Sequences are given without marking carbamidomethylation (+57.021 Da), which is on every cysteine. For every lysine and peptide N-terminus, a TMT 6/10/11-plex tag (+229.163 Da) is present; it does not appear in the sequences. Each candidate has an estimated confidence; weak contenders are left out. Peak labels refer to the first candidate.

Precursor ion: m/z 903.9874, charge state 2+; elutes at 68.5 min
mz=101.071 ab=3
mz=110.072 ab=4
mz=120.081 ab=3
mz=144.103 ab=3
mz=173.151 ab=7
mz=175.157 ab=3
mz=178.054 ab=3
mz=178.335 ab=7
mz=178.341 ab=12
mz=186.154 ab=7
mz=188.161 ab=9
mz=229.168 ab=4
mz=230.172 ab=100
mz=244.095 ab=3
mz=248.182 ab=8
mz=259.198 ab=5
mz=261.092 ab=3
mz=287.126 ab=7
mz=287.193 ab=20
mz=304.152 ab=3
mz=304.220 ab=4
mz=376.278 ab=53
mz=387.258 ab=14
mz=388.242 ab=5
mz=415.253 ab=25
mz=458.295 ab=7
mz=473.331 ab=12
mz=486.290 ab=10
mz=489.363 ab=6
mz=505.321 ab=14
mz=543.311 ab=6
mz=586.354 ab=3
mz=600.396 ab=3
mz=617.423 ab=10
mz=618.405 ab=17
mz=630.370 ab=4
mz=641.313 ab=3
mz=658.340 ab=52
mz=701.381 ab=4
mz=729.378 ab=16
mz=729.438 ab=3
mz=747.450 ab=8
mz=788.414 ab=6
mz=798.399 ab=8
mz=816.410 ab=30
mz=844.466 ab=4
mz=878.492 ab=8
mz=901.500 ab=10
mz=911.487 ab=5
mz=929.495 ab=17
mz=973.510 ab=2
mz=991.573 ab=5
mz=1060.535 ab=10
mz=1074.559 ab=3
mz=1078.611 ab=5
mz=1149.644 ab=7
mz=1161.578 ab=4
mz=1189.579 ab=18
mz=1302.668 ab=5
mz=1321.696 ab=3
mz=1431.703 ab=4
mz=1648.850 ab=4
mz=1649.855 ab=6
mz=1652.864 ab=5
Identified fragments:
376.278  y_1+
505.321  y_2+
618.405  y_3+
747.450  y_4+
878.492  y_5+
991.573  y_6+
1078.611  y_7+
1149.644  y_8+
1321.696  y_10+
287.193  b_1+
415.253  b_2+
486.290  b_3+
543.311  b_4+
658.340  b_5+
729.378  b_6+
816.410  b_7+
929.495  b_8+
1060.535  b_9+
1189.579  b_10+
1302.668  b_11+
1431.703  b_12+
600.396  y_3-H2O+
729.438  y_4-H2O+
641.313  b_5-NH3+
798.399  b_7-H2O+
911.487  b_8-H2O+
259.198  a_1+
387.258  a_2+
458.295  a_3+
701.381  a_6+
788.414  a_7+
901.500  a_8+
1161.578  a_10+
244.095  int. AGD
261.092  int. ME
101.071  immonium Q
230.172  intact tag
Candidates:
  GQAGDASLMELEK (99%)
PTMs: only the fixed ones
Elemental formula: C71[13C]8H133N17[15N]2O26S
Theoretical neutral mass: 1805.9599 Da
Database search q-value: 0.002
Protein match: Disintegrin and metalloproteinase domain-containing protein 22 (ADAM22, Q9P0K1)
Species: Homo sapiens
Measured neutral mass: 1805.960 Da
Termini: one end was not made by the enzyme
Residues the ladder does not order: none

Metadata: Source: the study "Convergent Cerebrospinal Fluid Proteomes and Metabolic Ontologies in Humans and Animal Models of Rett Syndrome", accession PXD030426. The study's record names Homo sapiens and Rattus norvegicus. Proteolytic enzyme: trypsin. Instrument and fragmentation method: Orbitrap Fusion Lumos, HCD.